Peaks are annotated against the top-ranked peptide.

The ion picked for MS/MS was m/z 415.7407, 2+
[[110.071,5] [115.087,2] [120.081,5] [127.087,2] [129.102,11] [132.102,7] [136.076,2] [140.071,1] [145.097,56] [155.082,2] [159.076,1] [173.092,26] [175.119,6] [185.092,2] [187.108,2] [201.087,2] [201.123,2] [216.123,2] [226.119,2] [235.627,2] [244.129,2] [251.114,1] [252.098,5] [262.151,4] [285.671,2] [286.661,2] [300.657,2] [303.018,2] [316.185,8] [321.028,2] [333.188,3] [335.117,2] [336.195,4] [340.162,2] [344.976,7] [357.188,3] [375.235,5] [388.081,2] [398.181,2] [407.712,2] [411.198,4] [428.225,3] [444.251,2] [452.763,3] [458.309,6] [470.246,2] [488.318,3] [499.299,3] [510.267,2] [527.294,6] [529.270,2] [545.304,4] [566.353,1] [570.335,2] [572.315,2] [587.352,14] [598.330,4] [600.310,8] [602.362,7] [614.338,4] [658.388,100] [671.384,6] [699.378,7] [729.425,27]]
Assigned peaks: 132.102 y1 +L, 458.309 y4 +RAV, 587.352 y5 +E, 658.388 y6 +A, 729.425 y7 +A, 173.092 b2 +TA, 244.129 b3 +A, 529.270 b5 +ER, 600.310 b6 +A, 300.657 b6^2, 699.378 b7 +V, 155.082 b2-18, 226.119 b3-18, 145.097 a2, 572.315 a6, 671.384 a7, 201.087 int AE, 357.188 int AER, 428.225 int AAER
First choice: TAAERAVL
P(correct): 0.98
Alternative assignments: nothing close
Error: +1.3 ppm; Bond coverage: 7 of 7; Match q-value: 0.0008; Organism: Homo sapiens; Order not fixed by the main ion series: none

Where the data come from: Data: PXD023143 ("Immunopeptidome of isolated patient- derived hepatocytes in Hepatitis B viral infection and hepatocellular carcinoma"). Taxon: Homo sapiens. Recorded for this sample: extract: HLA-I bound peptides (immunoprecipitation). Digestion protocol: none (no protease). Which instrument and fragmentation? Orbitrap Fusion Lumos and HCD.